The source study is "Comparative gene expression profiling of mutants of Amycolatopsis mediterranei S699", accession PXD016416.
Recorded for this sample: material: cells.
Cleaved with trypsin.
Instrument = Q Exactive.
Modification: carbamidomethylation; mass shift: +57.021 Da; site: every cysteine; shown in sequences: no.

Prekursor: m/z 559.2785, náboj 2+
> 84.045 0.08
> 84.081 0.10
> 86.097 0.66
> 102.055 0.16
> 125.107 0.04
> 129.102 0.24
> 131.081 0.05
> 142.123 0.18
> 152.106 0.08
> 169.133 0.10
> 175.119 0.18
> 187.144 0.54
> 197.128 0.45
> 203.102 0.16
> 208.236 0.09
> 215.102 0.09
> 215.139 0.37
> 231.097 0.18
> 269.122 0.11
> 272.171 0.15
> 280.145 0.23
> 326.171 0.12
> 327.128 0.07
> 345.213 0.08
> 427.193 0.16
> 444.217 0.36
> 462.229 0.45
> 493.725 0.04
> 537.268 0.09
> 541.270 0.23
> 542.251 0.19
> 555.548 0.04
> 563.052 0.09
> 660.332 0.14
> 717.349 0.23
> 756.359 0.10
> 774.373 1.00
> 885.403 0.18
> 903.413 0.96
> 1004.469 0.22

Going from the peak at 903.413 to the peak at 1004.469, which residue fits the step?
Peak-to-peak difference 101.056; matches threonine (T), residue mass 101.048.

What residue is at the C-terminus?
It is arginine (R).

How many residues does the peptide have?
Number of residues: 11.

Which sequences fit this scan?
1) LTEGGTPGTER	confident

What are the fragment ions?
175.12: y1 | 462.23: y4 | 280.15: y5(2+) | 660.33: y6 | 717.35: y7 | 774.37: y8 | 903.41: y9 | 1004.47: y10 | 215.14: b2 | 444.22: y4-H2O | 542.25: y5-NH3 | 756.36: y8-H2O | 885.40: y9-H2O | 493.73: y10-H2O(2+) | 197.13: b2-H2O | 326.17: b3-H2O | 541.27: b6-H2O | 187.14: a2 | 203.10: int TE-CO | 231.10: int TE | 84.05: imm E-H2O | 86.10: imm L/I | 102.06: imm E